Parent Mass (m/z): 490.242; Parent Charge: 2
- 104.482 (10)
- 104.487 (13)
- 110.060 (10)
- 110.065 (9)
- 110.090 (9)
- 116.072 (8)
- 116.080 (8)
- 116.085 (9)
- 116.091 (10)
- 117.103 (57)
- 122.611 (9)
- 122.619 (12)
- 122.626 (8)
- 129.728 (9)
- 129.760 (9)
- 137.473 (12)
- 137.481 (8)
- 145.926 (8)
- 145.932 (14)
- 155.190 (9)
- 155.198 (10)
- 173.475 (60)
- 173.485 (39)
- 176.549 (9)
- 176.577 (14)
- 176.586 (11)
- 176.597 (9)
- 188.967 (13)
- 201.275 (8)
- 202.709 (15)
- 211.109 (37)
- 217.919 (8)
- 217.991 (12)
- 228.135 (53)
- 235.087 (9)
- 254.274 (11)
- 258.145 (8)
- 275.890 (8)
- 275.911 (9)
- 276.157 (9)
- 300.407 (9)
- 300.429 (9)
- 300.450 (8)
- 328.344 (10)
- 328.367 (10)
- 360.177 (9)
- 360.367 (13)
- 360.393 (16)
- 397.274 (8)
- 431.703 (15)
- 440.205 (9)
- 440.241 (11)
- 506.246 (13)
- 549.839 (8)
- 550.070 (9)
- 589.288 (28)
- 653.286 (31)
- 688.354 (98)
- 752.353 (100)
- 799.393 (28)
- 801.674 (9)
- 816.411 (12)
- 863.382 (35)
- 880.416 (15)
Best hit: VQVM(+15.99)TEEK
Assignment confidence: high, 99%
Formula: C40H70N10O16S; Matched intensity: 41%; Bond coverage: 5 of 7; Protein match: Catalase (katA, Q72WJ8); Precursor neutral mass: 978.469 Da; Peptide ends: one end was not made by the enzyme; Order taken from the database: T5-E6, E7-K8
Explained peaks: b2-NH3 211.11 | b2 228.14 | y2-H2O 258.15 | y2 276.16 | y7-H2O++ 431.70 | y4 506.25 | y5-CH4SO 589.29 | y5 653.29 | y6-CH4SO 688.35 | y6 752.35 | y7-CH4SO 816.41 | y7-NH3 863.38 | y7 880.42

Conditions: Sample source (organism): Nitratidesulfovibrio vulgaris str. Hildenborough. Sample details: strain: Hildenborough DSM 644; material: whole cell pellet; treatment: no sulfamethoxazole; dose: 0 µM; medium: hydrogen, acetate, sulfate; time: day 31, late stationary phase; extract: tryptic digest of crude extract. Protein cleavage by trypsin. Data were collected with HCD fragmentation on Orbitrap Fusion.